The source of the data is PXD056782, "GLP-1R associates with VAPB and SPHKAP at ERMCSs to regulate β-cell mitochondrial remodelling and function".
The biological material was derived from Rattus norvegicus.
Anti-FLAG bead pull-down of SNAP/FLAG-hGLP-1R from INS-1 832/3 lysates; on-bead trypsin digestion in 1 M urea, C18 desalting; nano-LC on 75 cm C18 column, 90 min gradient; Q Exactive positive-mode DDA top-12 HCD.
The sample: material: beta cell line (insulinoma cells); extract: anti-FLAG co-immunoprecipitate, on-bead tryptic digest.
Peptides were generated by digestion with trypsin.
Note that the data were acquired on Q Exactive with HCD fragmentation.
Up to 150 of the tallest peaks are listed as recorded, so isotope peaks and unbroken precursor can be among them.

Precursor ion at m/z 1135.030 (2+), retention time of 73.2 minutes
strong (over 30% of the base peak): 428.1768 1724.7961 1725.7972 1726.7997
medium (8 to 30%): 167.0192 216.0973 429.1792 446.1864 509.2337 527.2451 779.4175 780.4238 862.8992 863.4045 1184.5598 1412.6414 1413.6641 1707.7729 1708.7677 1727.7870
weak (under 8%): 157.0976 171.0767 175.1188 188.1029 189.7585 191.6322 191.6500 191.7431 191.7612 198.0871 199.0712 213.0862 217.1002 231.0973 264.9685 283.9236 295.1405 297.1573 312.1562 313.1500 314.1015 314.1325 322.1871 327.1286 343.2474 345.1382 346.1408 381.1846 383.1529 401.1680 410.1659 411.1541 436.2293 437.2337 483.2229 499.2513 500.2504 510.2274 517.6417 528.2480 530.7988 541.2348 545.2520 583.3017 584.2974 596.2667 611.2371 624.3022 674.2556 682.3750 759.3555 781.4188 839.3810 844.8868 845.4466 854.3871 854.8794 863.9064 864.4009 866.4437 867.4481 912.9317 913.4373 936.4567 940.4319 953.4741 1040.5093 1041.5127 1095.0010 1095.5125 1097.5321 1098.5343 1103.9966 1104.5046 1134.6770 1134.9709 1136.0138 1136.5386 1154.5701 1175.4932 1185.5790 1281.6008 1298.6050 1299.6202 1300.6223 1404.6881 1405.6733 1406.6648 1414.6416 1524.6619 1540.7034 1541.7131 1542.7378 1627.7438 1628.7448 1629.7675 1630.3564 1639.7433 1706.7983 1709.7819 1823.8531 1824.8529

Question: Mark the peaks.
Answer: 175.1188 (y1) | 188.1029 (a2) | 198.0871 (b2-H2O) | 199.0712 (b2-NH3) | 213.0862 (TE-H2O internal) | 216.0973 (b2) | 217.1002 (b2 iso1) | 231.0973 (TE internal) | 295.1405 (PSQ-H2O internal) | 313.1500 (PSQ internal) | 322.1871 (y2) | 327.1286 (b3-H2O) | 345.1382 (b3) | 346.1408 (b3 iso1) | 428.1768 (b4-H2O) | 429.1792 (b4-H2O iso1) | 436.2293 (y3) | 437.2337 (y3 iso1) | 446.1864 (b4) | 527.2451 (b5-H2O) | 528.2480 (b5-H2O iso1) | 541.2348 (PSQNN internal) | 545.2520 (b5) | 583.3017 (y4) | 624.3022 (b6-H2O) | 682.3750 (y5) | 779.4175 (y6) | 780.4238 (y6 iso1) | 839.3810 (b8-H2O) | 854.3871 (y16-NH3++) | 862.8992 (y16++) | 863.4045 (y16++ iso1) | 863.9064 (y16++ iso2) | 864.4009 (y16++ iso3) | 866.4437 (y7) | 867.4481 (y7 iso1) | 936.4567 (y8-NH3) | 953.4741 (y8) | 1040.5093 (y9) | 1041.5127 (y9 iso1) | 1097.5321 (y10) | 1098.5343 (y10 iso1) | 1184.5598 (y11) | 1281.6008 (y12-NH3) | 1298.6050 (y12) | 1412.6414 (y13) | 1540.7034 (y14) | 1541.7131 (y14 iso1) | 1627.7438 (y15) | 1628.7448 (y15 iso1) | 1706.7983 (y16-H2O) | 1707.7729 (y16-NH3) | 1708.7677 (y16-NH3 iso1) | 1709.7819 (y16-NH3 iso2) | 1724.7961 (y16) | 1725.7972 (y16 iso1) | 1726.7997 (y16 iso2) | 1823.8531 (y17) | 1824.8529 (y17 iso1)

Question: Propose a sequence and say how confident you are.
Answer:
1) NTETVPSQNNSGSSSPVFNFR: very strong

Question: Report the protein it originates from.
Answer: Calmodulin regulated spectrin-associated protein family, member 3 (Camsap3, A0A8I6AHT4), residues 365 to 385.

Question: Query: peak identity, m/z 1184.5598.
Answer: Ion: y11. m/z: 1184.5598. Corresponds to the last 11 residues (SGSSSPVFNFR), charge 1+.

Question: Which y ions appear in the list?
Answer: y1, y2, y3, y4, y5, y6, y7, y8, y9, y10, y11, y12, y13, y14, y15, y16 and y17.